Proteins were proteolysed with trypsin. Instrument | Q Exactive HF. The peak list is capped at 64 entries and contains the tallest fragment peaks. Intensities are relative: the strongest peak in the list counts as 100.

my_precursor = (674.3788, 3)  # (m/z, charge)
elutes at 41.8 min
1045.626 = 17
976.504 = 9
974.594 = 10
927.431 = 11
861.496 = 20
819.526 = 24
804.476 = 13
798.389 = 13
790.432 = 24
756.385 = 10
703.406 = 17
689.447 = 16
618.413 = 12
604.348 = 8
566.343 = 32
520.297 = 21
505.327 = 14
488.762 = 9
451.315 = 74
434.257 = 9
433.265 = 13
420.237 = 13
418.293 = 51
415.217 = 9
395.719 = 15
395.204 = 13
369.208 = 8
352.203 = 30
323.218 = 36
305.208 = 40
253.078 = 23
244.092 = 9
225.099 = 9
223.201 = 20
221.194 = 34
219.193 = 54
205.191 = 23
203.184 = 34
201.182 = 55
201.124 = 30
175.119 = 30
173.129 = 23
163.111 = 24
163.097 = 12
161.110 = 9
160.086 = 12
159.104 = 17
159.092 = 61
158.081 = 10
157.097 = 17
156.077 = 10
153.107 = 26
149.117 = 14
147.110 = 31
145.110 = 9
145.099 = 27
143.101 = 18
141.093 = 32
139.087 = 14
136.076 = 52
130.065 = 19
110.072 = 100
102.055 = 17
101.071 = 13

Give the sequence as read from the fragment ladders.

The uncharged mass of the precursor at m/z 674.3788 (3+) is 2020.115 Da.

We read the y series from the C-terminus, starting from water plus a proton (19.018):
y1 451.315: +432.297 = K(+304.21)
y2 566.343: +115.028 = D
y3 703.406: +137.063 = H
y4 790.432: +87.026 = S
y5 976.504: +186.072 = W
Between the last y ion and the whole peptide (MH+): 1044.62 = residues left unassigned

b ions, from the N-terminus, starting at a proton (1.007):
b1 418.293: +417.286 = L/I with the terminal +304.21
b2 505.327: +87.034 = S
b3 618.413: +113.086 = L/I
b4 689.447: +71.034 = A
b5 804.476: +115.029 = a mass that would fit D
b6 861.496: +57.020 = G
b7 974.594: +113.098 = L/I
b8 1045.626: +71.032 = A

The steps fix [iTRAQ8plex]-LSLA<115.029>GLAWSHDK[iTRAQ8plex], where a mass stands for residues that they leave open. L is written for L/I.

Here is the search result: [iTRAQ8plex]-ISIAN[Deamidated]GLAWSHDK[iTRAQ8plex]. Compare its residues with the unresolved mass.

115.029 = N[Deamidated] (calculated 115.027)
The whole peptide comes to 2020.120 Da, against 2020.115 measured.

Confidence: 99%
Marked peaks: 110.072 (Imm-H), 159.092 (Imm-W), 244.092 (int. AN[Deamidated]G), 352.203 (y3(2+)), 395.719 (y4(2+)), 418.293 (b1), 451.315 (y1), 488.762 (y5(2+)), 505.327 (b2), 566.343 (y2), 618.413 (b3), 689.447 (b4), 703.406 (y3), 790.432 (y4), 804.476 (b5), 861.496 (b6), 974.594 (b7), 976.504 (y5), 1045.626 (b8)